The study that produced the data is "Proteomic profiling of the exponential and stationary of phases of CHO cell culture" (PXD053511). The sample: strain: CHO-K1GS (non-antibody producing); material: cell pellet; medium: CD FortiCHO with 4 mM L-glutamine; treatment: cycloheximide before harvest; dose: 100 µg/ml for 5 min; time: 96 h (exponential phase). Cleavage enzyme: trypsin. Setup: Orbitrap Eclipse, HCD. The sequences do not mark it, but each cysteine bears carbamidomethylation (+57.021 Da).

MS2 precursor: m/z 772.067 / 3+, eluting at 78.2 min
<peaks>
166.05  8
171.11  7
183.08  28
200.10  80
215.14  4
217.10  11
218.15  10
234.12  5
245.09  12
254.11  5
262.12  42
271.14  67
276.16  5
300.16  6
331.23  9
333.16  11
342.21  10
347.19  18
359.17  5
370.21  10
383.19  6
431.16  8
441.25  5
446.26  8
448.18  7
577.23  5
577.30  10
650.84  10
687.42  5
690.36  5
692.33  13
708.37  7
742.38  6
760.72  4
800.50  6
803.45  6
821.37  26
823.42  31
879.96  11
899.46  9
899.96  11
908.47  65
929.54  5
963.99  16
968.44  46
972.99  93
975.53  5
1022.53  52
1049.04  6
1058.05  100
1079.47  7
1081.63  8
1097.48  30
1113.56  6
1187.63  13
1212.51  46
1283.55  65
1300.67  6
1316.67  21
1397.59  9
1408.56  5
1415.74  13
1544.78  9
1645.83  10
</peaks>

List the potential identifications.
{"AQAVEGLTEVEEEELRAELAK": "99%"}

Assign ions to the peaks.
internal AV at 171.11 | b2-NH3 at 183.08 | b2 at 200.10 | internal LT at 215.14 | y2 at 218.15 | b3-NH3 at 254.11 | b3 at 271.14 | internal AVE at 300.16 | y3 at 331.23 | a4 at 342.21 | b4 at 370.21 | y6 at 687.42 | y12(2+) at 708.37 | y7 at 800.50 | y14(2+) at 823.42 | y15(2+) at 879.96 | y16-NH3(2+) at 899.96 | y16(2+) at 908.47 | y8 at 929.54 | y17-H2O(2+) at 963.99 | y17(2+) at 972.99 | y18(2+) at 1022.53 | y19(2+) at 1058.05 | y20-NH3(2+) at 1113.56 | y10 at 1187.63 | y11 at 1316.67 | y12 at 1415.74 | y13 at 1544.78 | y14 at 1645.83
Likely also present: FNADEFEDMVAEK, 2+, precursor 772.84. Ions: b2 at 262.12 | y2 at 276.16 | b3 at 333.16 | y3 at 347.19 | y4 at 446.26 | b4 at 448.18 | b5 at 577.23 | y5 at 577.30 | y6 at 692.33 | y7 at 821.37 | y8 at 968.44 | y9 at 1097.48 | y10 at 1212.51 | y11 at 1283.55 | y12 at 1397.59